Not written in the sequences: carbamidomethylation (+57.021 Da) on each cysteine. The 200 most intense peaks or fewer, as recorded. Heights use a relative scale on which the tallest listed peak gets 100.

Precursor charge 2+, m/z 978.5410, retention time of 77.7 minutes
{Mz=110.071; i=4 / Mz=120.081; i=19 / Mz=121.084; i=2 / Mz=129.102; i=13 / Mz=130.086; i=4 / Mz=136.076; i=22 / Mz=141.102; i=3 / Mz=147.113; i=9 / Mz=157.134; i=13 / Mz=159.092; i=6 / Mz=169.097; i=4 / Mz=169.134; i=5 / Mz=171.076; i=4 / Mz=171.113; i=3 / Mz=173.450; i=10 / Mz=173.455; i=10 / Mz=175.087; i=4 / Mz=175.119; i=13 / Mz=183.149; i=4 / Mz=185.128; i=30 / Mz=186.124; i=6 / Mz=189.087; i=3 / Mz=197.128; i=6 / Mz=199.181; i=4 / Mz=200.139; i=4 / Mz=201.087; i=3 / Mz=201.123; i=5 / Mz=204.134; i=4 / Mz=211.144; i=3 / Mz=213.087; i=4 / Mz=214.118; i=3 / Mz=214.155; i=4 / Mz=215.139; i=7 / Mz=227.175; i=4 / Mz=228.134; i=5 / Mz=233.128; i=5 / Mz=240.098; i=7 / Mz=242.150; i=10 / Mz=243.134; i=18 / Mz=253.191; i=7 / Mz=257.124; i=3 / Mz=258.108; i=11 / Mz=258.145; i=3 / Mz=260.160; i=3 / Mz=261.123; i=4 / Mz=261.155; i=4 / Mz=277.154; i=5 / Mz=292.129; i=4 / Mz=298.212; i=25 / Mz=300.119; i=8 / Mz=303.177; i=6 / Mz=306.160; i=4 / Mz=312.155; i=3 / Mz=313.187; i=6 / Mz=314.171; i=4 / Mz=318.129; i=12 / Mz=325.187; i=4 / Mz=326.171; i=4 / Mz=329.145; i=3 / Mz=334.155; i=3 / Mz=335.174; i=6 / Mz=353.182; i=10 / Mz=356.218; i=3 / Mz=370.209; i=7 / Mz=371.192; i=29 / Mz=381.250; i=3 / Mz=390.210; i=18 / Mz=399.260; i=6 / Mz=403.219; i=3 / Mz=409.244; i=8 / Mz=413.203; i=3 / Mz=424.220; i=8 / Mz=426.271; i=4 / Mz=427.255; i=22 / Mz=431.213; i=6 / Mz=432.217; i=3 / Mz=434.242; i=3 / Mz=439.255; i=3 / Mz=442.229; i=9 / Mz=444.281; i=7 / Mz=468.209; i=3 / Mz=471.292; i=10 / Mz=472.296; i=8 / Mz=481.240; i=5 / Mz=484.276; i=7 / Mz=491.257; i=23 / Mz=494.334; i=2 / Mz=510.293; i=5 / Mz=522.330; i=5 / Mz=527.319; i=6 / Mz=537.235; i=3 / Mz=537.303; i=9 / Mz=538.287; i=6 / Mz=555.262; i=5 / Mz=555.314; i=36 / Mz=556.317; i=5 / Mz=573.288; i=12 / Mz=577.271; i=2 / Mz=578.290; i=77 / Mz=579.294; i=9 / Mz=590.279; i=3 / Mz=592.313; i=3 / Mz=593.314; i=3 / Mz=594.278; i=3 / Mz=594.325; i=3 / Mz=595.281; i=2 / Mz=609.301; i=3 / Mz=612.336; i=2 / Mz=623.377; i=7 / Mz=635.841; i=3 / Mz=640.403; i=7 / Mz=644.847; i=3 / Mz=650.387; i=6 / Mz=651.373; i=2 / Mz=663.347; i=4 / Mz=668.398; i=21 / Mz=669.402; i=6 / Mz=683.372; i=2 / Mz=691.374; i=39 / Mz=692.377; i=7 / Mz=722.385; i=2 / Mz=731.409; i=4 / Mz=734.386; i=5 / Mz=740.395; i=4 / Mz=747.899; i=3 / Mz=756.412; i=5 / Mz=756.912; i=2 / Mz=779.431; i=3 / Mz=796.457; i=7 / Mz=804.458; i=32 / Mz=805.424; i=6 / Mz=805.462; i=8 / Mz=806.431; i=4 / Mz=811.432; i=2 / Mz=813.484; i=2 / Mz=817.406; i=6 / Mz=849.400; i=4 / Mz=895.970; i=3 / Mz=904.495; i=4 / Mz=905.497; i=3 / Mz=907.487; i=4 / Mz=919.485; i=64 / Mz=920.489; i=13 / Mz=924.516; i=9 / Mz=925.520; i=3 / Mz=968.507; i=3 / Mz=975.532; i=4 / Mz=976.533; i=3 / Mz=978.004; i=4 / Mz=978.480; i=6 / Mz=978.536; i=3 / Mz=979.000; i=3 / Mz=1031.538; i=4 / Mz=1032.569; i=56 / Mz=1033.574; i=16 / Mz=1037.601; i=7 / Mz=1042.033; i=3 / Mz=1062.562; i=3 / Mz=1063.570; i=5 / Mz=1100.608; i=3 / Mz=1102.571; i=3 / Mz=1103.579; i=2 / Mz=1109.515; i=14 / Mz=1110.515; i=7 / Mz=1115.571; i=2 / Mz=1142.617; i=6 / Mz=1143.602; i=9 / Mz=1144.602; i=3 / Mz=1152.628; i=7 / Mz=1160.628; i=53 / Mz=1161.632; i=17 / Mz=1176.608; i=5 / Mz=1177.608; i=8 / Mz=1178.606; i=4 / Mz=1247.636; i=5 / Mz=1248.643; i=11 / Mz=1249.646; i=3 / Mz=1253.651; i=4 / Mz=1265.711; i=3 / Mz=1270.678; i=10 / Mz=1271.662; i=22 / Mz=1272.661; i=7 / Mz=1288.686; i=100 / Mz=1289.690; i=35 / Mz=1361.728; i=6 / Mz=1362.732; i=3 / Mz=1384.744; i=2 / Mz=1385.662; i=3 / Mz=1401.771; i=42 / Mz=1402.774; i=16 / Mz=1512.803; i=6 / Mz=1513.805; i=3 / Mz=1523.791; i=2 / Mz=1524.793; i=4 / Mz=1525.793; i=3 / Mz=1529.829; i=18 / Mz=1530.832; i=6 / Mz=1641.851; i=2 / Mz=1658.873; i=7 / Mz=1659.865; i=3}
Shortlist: {"ALLEQIQQLDLLSTSQR": "99%"}
Calculated mass: 1955.0688 Da
Precursor mass error: -0.7 ppm
Intensity explained: 66%
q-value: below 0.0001
Protein match: UDP-N-acetylglucosamine--N-acetylmuramyl-(pentapeptide) pyrophosphoryl-undecaprenol N-acetylglucosamine transferase (murG, A0AA86DYS4)
Precursor neutral mass: 1955.067 Da
Residues the ladder does not order: A1-L2
What each peak is:
175.119: y(1)+
303.177: y(2)+
390.210: y(3)+
491.257: y(4)+
578.290: y(5)+
691.374: y(6)+
804.458: y(7)+
919.485: y(8)+
1032.569: y(9)+
1160.628: y(10)+
1288.686: y(11)+
644.847: y(11)++
1401.771: y(12)+
1529.829: y(13)+
1658.873: y(14)+
185.128: b(2)+
298.212: b(3)+
427.255: b(4)+
555.314: b(5)+
668.398: b(6)+
796.457: b(7)+
924.516: b(8)+
1037.601: b(9)+
1152.628: b(10)+
1265.711: b(11)+
1142.617: y(10)-H2O+
1143.602: y(10)-NH3+
1270.678: y(11)-H2O+
1271.662: y(11)-NH3+
635.841: y(11)-H2O++
1384.744: y(12)-NH3+
1512.803: y(13)-NH3+
756.412: y(13)-H2O++
1641.851: y(14)-NH3+
409.244: b(4)-H2O+
537.303: b(5)-H2O+
538.287: b(5)-NH3+
650.387: b(6)-H2O+
651.373: b(6)-NH3+
779.431: b(7)-NH3+
907.487: b(8)-NH3+
157.134: a(2)+
399.260: a(4)+
527.319: a(5)+
640.403: a(6)+
978.536: prec++
171.076: internal-ST-H2O
189.087: internal-ST
199.181: internal-LL-CO
201.123: internal-LS
214.155: internal-QI-CO
215.139: internal-LE-CO
227.175: internal-LL
240.098: internal-EQ-H2O
242.150: internal-QI
243.134: internal-LE
257.124: internal-QQ
258.108: internal-EQ
353.182: internal-LEQ-H2O
356.218: internal-LLE
370.209: internal-QIQ
371.192: internal-LEQ
484.276: internal-LLEQ
556.317: b(5)+ 13C
579.294: y(5)+ 13C
669.402: b(6)+ 13C
692.377: y(6)+ 13C
756.912: y(13)-H2O++ 13C
805.462: y(7)+ 13C
920.489: y(8)+ 13C
925.520: b(8)+ 13C
1033.574: y(9)+ 13C
1144.602: y(10)-NH3+ 13C
1161.632: y(10)+ 13C
1272.661: y(11)-NH3+ 13C
1289.690: y(11)+ 13C
1402.774: y(12)+ 13C
1513.805: y(13)-NH3+ 13C
1530.832: y(13)+ 13C
1659.865: y(14)+ 13C

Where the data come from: Species listed for the study: Sulfurospirillum multivorans and Sulfurospirillum cavolei NBRC 109482. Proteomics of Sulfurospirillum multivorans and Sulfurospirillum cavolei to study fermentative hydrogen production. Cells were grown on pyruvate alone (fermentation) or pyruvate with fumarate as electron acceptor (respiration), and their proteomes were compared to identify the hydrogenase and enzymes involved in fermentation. Experimental condition: material: cells; extract: crude extract, short SDS gel cleanup. The enzyme used for digestion was trypsin. The measurements used Orbitrap Fusion as the mass spectrometer and HCD for fragmentation.